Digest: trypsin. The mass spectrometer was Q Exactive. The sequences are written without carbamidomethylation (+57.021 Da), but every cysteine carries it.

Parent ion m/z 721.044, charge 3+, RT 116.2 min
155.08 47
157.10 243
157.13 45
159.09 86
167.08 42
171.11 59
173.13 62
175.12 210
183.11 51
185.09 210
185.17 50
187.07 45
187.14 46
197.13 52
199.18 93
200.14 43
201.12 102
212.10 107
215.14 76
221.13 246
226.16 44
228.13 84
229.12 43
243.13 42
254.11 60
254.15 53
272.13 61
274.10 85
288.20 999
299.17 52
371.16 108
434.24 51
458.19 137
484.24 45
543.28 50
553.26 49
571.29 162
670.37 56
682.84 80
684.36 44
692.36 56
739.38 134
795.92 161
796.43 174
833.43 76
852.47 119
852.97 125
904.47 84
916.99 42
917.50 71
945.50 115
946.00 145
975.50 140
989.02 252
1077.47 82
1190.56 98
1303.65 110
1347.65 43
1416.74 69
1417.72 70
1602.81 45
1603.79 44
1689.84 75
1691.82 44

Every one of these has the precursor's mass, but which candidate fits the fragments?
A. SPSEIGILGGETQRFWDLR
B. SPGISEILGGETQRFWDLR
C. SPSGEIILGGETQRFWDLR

C, i.e. SPSGEIILGGETQRFWDLR. Compare the matched b and y ions: 10 for A, 8 for B and 13 for C.

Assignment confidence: confident
Ions assigned: 157.10 [a2], 159.09 [Imm-W], 167.08 [b2-18], 171.11 [internal-LG], 175.12 [y1], 185.09 [b2], 187.07 [internal-GE], 201.12 [internal-DL-28], 215.14 [internal-EI-28], 228.13 [internal-LGG], 229.12 [internal-DL], 243.13 [internal-EI], 254.11 [b3-18], 272.13 [b3], 274.10 [internal-SGE], 288.20 [y2], 371.16 [internal-PSGE], 458.19 [b5], 484.24 [internal-PSGEI], 553.26 [b6-18], 682.84 [y11^2], 684.36 [b7], 739.38 [y12^2], 795.92 [y13^2], 796.43 [y13^2+i], 852.47 [y14^2], 916.99 [y15^2], 917.50 [y15^2+i], 945.50 [y16^2], 946.00 [y16^2+i], 989.02 [y17^2], 1347.65 [y11-17]